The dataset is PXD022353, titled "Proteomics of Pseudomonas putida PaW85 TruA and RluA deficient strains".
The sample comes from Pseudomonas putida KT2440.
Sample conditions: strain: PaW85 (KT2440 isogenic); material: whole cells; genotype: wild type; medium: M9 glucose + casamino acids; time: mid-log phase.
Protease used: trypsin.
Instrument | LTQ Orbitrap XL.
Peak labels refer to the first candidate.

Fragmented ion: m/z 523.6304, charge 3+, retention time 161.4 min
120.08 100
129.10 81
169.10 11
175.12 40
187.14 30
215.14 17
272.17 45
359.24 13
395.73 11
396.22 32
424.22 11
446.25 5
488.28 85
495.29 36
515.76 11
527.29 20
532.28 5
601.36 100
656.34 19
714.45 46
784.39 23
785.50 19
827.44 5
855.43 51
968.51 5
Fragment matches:
m/z 175.12: y1 +R
m/z 359.24: y3 +AL
m/z 488.28: y4 +E
m/z 601.36: y5 +I
m/z 714.45: y6 +L
m/z 527.29: b5
m/z 656.34: b6 +E
m/z 784.39: b7 +Q
m/z 855.43: b8 +A
m/z 968.51: b9 +L
m/z 827.44: a8
First choice: GRVVDEQALIEALR
Match confidence: near certain, 99%
Also possible: n/a
PTMs: none
Calculated monoisotopic mass: 1567.8682 Da
Precursor mass error: +0.7 ppm
Bond coverage: 8 of 13
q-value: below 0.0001
Protein match: Phosphonate dehydrogenase (ptxD, Q88HI1)
Residues: 238-251
Organism: Pseudomonas putida
Neutral mass: 1567.869 Da